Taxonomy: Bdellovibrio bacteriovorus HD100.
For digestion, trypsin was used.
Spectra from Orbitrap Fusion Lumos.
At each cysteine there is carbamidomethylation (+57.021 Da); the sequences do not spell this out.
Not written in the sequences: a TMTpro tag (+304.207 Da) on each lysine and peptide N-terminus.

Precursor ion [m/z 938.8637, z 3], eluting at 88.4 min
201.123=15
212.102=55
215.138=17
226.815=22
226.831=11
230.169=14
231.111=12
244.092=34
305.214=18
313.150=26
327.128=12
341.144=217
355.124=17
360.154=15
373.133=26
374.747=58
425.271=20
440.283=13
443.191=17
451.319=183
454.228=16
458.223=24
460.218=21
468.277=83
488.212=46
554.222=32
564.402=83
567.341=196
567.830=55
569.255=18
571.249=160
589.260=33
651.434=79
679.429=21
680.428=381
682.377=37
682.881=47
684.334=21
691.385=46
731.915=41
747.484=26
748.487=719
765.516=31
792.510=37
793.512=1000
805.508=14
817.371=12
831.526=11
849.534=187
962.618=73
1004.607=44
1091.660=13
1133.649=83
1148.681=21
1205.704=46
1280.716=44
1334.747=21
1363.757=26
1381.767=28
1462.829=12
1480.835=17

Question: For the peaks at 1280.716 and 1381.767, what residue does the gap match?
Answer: They sit 101.051 apart, and that matches threonine (T) (residue mass 101.048).

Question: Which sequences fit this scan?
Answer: YVILPNEFTVEGGELTPSLK (prob. 0.99)

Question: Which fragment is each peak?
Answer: 451.319 is y1 | 564.402 is y2 | 651.434 is y3 | 748.487 is y4 | 374.747 is y4++ | 849.534 is y5 | 425.271 is y5++ | 962.618 is y6 | 1091.660 is y7 | 1148.681 is y8 | 1205.704 is y9 | 1334.747 is y10 | 468.277 is b1 | 567.341 is b2 | 680.428 is b3 | 793.512 is b4 | 1004.607 is b6 | 1133.649 is b7 | 1280.716 is b8 | 1381.767 is b9 | 1480.835 is b10 | 831.526 is y5-H2O | 1363.757 is b9-H2O | 1462.829 is b10-H2O | 440.283 is a1 | 765.516 is a4 | 201.123 is int(TV) | 212.102 is int(PN) | 215.138 is int(LT) | 244.092 is int(NE) | 341.144 is int(PNE) | 373.133 is int(EGGE) | 454.228 is int(LPNE) | 488.212 is int(PNEF) | 589.260 is int(PNEFT) | 305.214 is whole tag

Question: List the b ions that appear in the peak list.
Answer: b1, b2, b3, b4, b6, b7, b8, b9 and b10.